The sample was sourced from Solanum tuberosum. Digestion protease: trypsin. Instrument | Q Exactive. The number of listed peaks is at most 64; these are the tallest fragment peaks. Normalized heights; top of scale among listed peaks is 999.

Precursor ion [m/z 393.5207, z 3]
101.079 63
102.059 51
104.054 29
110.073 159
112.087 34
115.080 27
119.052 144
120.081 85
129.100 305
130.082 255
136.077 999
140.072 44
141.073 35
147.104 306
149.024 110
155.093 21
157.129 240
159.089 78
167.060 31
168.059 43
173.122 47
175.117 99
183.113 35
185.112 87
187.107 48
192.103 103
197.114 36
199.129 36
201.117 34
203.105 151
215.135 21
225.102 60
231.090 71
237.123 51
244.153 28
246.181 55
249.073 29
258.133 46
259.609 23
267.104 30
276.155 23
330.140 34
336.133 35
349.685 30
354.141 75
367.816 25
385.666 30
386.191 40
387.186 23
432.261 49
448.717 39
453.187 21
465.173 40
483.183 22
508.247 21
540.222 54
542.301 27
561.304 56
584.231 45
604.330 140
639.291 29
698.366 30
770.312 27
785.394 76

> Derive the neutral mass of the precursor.
Neutral mass = 3 × (m/z − 1.00728) = 1177.540 Da.

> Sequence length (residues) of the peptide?
The peptide has 9 residues.

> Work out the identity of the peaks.
- 246.181: y2
- 432.261: y3
- 561.304: y4
- 698.366: y5
- 349.685: y5++
- 785.394: y6
- 508.247: y8++
- 115.080: y2-NH3++
- 448.717: y7-H2O++
- 237.123: a2
- 336.133: ESH-H2O internal
- 354.141: ESH internal
- 453.187: HEW internal
- 483.183: ESHE internal
- 540.222: SHEW internal
- 110.073: immonium H
- 136.077: immonium Y

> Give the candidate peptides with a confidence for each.
YTESHEWVK (confidence 99%)

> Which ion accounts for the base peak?
Peak at m/z 136.077, assigned immonium Y: the immonium ion of tyrosine.

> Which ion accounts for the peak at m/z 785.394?
The ion at m/z 785.394 is y6, corresponding to the last 6 residues (SHEWVK), charge 1+.

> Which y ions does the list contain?
y2, y3, y4, y5, y6 and y8.